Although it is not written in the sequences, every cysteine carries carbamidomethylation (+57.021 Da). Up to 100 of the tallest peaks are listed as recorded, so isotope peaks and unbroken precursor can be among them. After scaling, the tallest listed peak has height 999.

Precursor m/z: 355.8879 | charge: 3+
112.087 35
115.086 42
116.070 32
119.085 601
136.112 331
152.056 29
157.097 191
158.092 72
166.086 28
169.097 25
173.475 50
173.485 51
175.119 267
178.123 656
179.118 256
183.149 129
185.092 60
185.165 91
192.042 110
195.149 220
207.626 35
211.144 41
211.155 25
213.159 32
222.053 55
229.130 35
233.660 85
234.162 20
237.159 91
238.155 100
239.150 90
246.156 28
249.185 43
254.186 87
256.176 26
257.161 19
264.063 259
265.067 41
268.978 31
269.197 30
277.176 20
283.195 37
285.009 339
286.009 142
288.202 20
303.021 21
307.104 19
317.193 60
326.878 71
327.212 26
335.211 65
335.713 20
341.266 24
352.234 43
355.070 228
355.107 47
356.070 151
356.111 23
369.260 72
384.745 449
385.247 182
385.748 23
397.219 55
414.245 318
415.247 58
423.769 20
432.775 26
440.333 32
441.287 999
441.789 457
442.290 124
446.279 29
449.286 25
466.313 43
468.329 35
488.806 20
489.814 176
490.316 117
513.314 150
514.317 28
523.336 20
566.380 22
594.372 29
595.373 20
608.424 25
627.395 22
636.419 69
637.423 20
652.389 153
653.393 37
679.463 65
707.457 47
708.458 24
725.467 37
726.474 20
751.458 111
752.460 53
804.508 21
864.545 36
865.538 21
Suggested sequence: SPLVRVPAAR
Confidence: confident, 99%
Could also be: n/a
Precursor error: -3.4 ppm; Intensity explained: 47%; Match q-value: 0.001; Protein's organism: Alicyclobacillus acidoterrestris; Precursor neutral mass: 1064.642 Da; Order not shown by the fragments: none
Explained peaks: [(441.287, "y8 2+"), (441.789, "y8 2+ isotope"), (384.745, "y7 2+"), (414.245, "y4"), (175.119, "y1"), (157.097, "a2"), (385.247, "y7 2+ isotope"), (489.814, "y9 2+"), (652.389, "y6-NH3"), (513.314, "y5"), (442.290, "y8 2+ 2nd isotope"), (490.316, "y9 2+ isotope"), (751.458, "y7-NH3"), (369.260, "int(LVR)"), (158.092, "y1-NH3"), (326.878, "y9 3+"), (335.211, "y6 2+"), (185.092, "b2"), (317.193, "y3"), (415.247, "y4 isotope"), (397.219, "y4-NH3"), (752.460, "y7-NH3 isotope"), (466.313, "int(PLVR)"), (653.393, "y6-NH3 isotope"), (864.545, "y8-NH3"), (229.130, "y2-NH3"), (468.329, "int(LVRV)"), (112.087, "imm R-NH3"), (207.626, "y4 2+"), (446.279, "b9 2+"), (514.317, "y5 isotope"), (246.156, "y2"), (432.775, "y8-NH3 2+"), (327.212, "y9 3+ isotope"), (385.748, "y7 2+ 2nd isotope"), (335.713, "y6 2+ isotope"), (277.176, "b5 2+"), (257.161, "y5 2+")]

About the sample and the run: Taxonomy: Alicyclobacillus acidoterrestris. Recorded for this sample: material: cells; medium: AAM medium. Proteins were digested with trypsin. Instrument used: Q Exactive HF. Fragmentation used: HCD.